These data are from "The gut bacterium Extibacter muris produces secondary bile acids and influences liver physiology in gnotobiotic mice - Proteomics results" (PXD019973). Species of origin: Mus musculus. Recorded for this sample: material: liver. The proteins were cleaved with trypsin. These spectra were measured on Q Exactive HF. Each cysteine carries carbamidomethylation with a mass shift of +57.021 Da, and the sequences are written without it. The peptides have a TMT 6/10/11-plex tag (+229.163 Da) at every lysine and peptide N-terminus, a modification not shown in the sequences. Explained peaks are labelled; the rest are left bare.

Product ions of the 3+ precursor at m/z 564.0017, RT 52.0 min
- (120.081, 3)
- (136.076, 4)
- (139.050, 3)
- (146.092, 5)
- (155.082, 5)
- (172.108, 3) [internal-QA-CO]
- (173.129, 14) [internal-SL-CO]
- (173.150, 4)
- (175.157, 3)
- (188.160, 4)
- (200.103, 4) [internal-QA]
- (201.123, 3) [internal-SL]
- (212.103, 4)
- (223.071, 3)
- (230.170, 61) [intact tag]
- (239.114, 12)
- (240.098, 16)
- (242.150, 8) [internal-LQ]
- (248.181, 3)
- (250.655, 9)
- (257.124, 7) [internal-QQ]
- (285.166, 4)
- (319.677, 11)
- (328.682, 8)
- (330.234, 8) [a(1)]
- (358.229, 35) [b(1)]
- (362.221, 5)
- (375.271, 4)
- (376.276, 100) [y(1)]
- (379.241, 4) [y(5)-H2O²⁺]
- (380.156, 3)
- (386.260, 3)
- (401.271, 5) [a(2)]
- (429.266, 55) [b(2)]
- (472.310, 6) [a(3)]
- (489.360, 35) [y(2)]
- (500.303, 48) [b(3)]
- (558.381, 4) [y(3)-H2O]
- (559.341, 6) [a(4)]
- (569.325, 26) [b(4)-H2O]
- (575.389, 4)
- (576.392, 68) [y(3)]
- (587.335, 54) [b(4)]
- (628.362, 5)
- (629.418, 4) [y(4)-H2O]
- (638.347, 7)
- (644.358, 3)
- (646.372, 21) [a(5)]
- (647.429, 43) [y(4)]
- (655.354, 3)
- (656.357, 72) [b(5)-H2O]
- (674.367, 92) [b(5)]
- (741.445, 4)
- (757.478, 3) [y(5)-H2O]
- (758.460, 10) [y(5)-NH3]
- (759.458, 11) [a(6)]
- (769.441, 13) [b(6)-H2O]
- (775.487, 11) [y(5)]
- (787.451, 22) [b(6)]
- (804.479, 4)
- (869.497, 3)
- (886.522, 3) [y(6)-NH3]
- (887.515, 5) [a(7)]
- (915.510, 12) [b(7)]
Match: QAASSLQQASLK [0.99]
Modified residues: only the fixed ones | Chemical formula: C67[13C]8H130N18[15N]2O23 | Error: +0.3 ppm | Cleavages seen: 11 of 11 | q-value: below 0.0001 | Source protein: Stress-70 protein, mitochondrial (Hspa9, P38647) | Protein positions: 635-646 | Organism: Mus musculus | Stretches of unproven order: none